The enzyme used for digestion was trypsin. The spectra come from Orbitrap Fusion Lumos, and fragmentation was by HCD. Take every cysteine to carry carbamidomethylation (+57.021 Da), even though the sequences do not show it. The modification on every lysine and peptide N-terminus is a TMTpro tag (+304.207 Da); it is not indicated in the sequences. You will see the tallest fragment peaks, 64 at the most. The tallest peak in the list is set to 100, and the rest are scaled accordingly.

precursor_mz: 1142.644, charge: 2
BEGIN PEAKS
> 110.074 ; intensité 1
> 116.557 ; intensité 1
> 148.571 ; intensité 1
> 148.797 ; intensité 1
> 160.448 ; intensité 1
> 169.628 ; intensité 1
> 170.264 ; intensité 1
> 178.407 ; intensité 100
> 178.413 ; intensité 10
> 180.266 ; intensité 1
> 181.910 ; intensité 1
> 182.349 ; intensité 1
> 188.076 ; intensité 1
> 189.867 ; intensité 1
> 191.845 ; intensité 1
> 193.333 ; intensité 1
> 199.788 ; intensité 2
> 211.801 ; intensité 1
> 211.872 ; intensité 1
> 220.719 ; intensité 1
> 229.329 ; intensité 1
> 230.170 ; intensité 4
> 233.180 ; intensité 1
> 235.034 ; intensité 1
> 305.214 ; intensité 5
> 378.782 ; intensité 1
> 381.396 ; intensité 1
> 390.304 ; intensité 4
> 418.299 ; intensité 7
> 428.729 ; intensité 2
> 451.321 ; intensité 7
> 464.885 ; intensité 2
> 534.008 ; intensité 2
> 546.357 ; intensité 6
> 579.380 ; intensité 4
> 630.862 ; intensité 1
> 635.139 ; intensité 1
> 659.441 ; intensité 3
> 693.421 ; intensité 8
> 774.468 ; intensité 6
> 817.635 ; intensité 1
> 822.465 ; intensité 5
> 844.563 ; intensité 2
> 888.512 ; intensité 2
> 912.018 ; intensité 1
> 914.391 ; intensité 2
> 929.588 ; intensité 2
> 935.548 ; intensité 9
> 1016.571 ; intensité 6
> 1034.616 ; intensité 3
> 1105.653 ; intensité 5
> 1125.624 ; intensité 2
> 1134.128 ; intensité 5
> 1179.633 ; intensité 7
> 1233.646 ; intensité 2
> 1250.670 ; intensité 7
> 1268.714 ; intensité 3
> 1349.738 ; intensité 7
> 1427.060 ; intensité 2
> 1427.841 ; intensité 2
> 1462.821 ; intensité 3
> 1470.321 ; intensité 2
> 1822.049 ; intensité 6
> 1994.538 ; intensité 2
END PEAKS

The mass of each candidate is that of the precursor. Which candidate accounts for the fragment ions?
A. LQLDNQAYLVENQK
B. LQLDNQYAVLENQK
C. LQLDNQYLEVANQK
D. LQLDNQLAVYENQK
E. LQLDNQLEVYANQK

The answer is B, LQLDNQYAVLENQK.

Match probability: 0.99
Peaks accounted for:
* 451.321 = y(1)
* 579.380 = y(2)
* 693.421 = y(3)
* 822.465 = y(4)
* 935.548 = y(5)
* 1034.616 = y(6)
* 1105.653 = y(7)
* 1268.714 = y(8)
* 418.299 = b(1)
* 546.357 = b(2)
* 659.441 = b(3)
* 774.468 = b(4)
* 888.512 = b(5)
* 1016.571 = b(6)
* 1179.633 = b(7)
* 1250.670 = b(8)
* 1349.738 = b(9)
* 1462.821 = b(10)
* 1233.646 = b(8)-NH3
* 390.304 = a(1)
* 1134.128 = precursor-NH3++
* 305.214 = cleaved tag